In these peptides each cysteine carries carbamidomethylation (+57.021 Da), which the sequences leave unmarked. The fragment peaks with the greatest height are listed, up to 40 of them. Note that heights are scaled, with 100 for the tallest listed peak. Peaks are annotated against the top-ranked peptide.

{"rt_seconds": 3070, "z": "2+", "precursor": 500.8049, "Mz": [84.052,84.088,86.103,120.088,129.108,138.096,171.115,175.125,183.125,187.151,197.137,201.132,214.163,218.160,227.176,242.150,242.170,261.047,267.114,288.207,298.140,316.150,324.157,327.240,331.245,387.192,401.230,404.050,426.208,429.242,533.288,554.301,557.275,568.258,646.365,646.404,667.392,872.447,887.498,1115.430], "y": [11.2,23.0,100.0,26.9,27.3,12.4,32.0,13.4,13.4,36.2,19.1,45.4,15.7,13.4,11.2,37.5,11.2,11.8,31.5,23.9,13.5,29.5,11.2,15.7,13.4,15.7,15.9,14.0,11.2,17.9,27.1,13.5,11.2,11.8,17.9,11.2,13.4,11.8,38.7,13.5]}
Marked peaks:
y3: 331.245
y5: 533.288
y6: 646.365
y9: 887.498
b2: 171.115
b3: 242.150
y4-NH3: 429.242
a3: 214.163
internal-LSD-H2O: 298.140
internal-LSD: 316.150
internal-SDIA: 387.192
ID: IGALLSDIAK
Probability: 99%
Modified residues: none; Chemical formula: C45H81N11O14; Monoisotopic mass: 999.5964 Da; Error: -1.2 ppm; Intensity explained: 31%; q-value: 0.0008; Precursor neutral mass: 999.595 Da

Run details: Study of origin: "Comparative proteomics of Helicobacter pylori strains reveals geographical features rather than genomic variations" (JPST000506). Recorded for this sample: organism: Helicobacter pylori. Protease for the digest: trypsin.